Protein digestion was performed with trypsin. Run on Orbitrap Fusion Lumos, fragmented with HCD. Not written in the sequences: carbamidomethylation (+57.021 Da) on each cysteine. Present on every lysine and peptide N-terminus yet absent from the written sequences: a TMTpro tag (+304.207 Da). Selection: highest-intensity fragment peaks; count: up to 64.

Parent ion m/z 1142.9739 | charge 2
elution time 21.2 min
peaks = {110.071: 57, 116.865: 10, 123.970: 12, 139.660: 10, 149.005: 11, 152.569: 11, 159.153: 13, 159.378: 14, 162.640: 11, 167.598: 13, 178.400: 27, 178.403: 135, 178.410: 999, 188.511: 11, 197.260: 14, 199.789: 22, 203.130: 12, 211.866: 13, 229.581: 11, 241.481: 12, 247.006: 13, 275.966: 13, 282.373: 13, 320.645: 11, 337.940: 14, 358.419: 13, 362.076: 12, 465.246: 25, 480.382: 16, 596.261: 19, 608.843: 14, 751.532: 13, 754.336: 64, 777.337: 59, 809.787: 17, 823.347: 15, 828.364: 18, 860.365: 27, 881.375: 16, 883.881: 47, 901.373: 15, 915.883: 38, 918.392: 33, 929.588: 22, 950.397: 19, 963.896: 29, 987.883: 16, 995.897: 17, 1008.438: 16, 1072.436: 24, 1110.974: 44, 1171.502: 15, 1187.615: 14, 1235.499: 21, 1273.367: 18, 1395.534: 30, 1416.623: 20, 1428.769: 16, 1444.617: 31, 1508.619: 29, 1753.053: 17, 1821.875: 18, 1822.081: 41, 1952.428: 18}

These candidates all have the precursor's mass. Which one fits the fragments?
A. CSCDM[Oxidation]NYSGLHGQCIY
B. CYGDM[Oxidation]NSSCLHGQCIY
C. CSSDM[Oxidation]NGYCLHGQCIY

Answer: C
Matched b and y ions stand at 7 for A, 8 for B and 11 for C.

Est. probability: 0.99
Fragment ions: H immonium (110.071); b1 (465.246); b4 (754.336); y6 (777.337); b11²⁺ (823.347); b5 (901.373); b13²⁺ (915.883); b14²⁺ (995.897); b7-CH4SO (1008.438); b7 (1072.436); p-CH4SO²⁺ (1110.974); b8-CH4SO (1171.502); b8 (1235.499); b9 (1395.534); b10-CH4SO (1444.617); b10 (1508.619)